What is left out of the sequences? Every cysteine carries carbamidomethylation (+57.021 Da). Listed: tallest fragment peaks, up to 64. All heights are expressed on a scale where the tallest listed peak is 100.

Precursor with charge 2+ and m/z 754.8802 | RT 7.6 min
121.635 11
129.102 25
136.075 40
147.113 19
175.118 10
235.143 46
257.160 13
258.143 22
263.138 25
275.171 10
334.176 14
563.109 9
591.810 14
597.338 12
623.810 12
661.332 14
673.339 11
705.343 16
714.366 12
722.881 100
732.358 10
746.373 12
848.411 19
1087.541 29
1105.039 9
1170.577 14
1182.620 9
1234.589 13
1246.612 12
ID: VYAETGRAPAAM[+15.9949]QK [high, 99%]
Modified residues: oxidation on M12
Molecular formula: C64H105N19O21S
Theoretical neutral mass: 1507.7453 Da
Share of listed intensity explained: 88%
Backbone bonds with an ion: 8 of 13
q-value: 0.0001
Protein: Eisosome protein 1 (ASPBRDRAFT_45014, A0A1L9UGF9)
Neutral mass: 1507.746 Da
Peak identities:
121.635 11 unknown
129.102 25 y1-H2O
136.075 40 imm(Y)
147.113 19 y1
175.118 10 unknown
235.143 46 a2
257.160 13 y2-H2O
258.143 22 y2-NH3
263.138 25 b2
275.171 10 y2
334.176 14 b3
563.109 9 unknown
591.810 14 y12-CH4SO^2
597.338 12 y6-CH4SO
623.810 12 y12^2
661.332 14 y6
673.339 11 y13-CH4SO^2
705.343 16 y13^2
714.366 12 unknown
722.881 100 prec-CH4SO^2
732.358 10 y7
746.373 12 prec-NH3^2
848.411 19 b8
1087.541 29 b11
1105.039 9 unknown
1170.577 14 unknown
1182.620 9 y12-CH4SO
1234.589 13 b12
1246.612 12 y12

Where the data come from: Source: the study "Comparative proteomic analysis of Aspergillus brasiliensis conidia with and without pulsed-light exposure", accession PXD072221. This one is from Aspergillus brasiliensis CBS 101740. Sample details: strain: CBS 101740; material: conidia; treatment: untreated control; dose: 0 J/cm2. Proteolysis was carried out with trypsin. Spectra from Q Exactive HF.